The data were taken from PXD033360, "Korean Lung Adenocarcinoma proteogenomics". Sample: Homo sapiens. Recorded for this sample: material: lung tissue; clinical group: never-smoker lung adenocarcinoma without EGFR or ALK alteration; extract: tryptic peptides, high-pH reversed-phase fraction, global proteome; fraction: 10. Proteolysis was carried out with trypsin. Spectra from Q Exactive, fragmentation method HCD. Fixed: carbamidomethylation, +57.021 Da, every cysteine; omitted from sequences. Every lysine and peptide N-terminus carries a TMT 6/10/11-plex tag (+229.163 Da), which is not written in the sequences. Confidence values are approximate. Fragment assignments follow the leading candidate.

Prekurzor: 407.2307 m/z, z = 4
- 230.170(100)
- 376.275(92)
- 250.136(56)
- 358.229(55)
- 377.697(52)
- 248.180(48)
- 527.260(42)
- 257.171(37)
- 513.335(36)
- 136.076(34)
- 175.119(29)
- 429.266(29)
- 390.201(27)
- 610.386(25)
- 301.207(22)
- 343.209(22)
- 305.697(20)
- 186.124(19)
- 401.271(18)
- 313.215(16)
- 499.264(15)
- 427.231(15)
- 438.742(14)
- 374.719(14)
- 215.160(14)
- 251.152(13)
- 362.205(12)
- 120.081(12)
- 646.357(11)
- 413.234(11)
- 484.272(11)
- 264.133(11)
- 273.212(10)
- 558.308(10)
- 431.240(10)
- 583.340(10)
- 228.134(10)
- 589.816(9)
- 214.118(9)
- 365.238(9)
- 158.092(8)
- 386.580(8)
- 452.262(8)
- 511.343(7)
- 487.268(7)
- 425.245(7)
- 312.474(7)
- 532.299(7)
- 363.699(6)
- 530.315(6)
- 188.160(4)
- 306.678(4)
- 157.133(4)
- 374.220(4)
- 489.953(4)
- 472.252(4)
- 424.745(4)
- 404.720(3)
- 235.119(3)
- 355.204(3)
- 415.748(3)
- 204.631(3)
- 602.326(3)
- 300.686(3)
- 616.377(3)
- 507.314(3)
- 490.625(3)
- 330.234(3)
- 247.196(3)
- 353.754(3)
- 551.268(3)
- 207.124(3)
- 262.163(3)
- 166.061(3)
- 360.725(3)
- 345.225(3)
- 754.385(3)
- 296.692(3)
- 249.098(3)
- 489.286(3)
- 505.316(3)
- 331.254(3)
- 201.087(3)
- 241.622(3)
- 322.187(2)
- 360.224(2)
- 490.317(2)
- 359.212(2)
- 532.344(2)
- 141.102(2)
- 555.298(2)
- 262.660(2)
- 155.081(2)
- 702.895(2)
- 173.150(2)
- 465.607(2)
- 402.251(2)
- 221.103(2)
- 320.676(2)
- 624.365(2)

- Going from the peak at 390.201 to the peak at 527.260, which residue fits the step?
  Gap 137.059: histidine (H), residue mass 137.059.

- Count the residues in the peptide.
  Number of residues: 9.

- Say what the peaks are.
  376.28 [y1 +K]; 513.34 [y2 +H]; 257.17 [y2++]; 610.39 [y3 +P]; 305.70 [y3++]; 390.20 [b1 +C]; 527.26 [b2 +H]; 264.13 [b2++]; 320.68 [b3++ +I]; 754.39 [b4 +N]; 377.70 [b4++]; 427.23 [b5++ +V]; 362.21 [a1]; 499.26 [a2]; 136.08 [immonium Y]; 230.17 [whole tag]

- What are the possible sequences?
  CHINVYPHK
Confidence: 99%

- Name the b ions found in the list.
  b1, b2, b3, b4 and b5.